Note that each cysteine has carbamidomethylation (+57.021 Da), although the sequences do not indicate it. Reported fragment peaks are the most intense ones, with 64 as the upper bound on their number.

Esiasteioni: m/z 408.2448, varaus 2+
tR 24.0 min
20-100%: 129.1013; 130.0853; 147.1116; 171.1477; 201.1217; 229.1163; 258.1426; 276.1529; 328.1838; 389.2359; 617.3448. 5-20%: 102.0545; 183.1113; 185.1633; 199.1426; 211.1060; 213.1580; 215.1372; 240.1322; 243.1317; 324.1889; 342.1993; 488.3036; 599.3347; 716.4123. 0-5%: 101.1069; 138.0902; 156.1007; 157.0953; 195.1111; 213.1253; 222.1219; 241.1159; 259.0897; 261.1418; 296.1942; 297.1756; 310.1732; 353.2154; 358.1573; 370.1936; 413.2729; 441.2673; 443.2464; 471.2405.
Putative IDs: {"VVEVLEK": "confident"}
Mods: none; Molecular formula: C37H66N8O12; Theoretical neutral mass: 814.4800 Da; Precursor error: -6.1 ppm; Share of listed intensity explained: 91%; Backbone bonds with an ion: 6 of 6; Protein match: Small ribosomal subunit protein uS17 (rpsQ, Q9L0D1); Position in protein: 87-93; Protein's organism: Streptomyces coelicolor; Observed mass: 814.475 Da; Residues the ladder does not order: none
Fragment ions: imm K 101.1069 | imm E 102.0545 | y1-H2O 129.1013 | y1-NH3 130.0853 | y1 147.1116 | a2 171.1477 | internal VL-CO 185.1633 | b2 199.1426 | internal VE-CO 201.1217 | internal VE-H2O 211.1060 | internal VL 213.1580 | internal LE-CO 215.1372 | internal VE 229.1163 | internal LE 243.1317 | y2-H2O 258.1426 | y2 276.1529 | b3-H2O 310.1732 | internal EVL-H2O 324.1889 | b3 328.1838 | internal EVL 342.1993 | y3 389.2359 | internal VEVL 441.2673 | internal EVLE 471.2405 | y4 488.3036 | y5-H2O 599.3347 | y5 617.3448 | y6 716.4123

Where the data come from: Sample: Streptomyces coelicolor A3(2). Conditions of this sample: strain: A3(2); material: 70S ribosome fraction; genotype: wild type; treatment: untreated. For digestion, trypsin was used. Recorded with HCD fragmentation (instrument: Q Exactive).